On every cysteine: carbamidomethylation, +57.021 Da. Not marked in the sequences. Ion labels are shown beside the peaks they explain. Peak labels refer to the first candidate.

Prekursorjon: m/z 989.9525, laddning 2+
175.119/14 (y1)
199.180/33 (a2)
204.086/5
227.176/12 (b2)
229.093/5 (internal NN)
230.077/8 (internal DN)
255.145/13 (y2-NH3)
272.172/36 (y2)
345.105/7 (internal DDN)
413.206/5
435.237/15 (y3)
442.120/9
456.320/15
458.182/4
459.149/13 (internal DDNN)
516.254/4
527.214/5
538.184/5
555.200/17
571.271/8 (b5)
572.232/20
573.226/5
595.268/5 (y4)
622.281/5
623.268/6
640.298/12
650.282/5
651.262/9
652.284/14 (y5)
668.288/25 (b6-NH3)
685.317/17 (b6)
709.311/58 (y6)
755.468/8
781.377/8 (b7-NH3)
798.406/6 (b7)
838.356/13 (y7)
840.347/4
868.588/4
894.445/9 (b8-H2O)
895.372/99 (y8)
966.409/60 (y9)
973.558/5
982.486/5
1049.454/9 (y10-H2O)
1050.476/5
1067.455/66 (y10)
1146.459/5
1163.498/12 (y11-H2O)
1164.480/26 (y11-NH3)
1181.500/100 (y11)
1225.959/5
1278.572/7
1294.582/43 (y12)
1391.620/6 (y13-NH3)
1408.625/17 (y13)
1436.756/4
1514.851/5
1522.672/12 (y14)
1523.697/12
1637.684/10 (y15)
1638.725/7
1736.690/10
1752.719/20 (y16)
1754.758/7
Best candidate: LIDDNNLNTAGEGGCYPR
Match confidence: 0.99
Lower-ranked matches: none in contention
Precursor error: +2.7 ppm; Intensity explained: 78%; Backbone bonds with an ion: 16 of 17; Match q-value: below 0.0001; Observed mass: 1977.890 Da

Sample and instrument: Apparently 1 µg total protein injected on a Q Exactive with a 12 cm column at room temperature; acetic acid may have been used in extraction. The digest was prepared with trypsin. MS/MS fragmentation: HCD.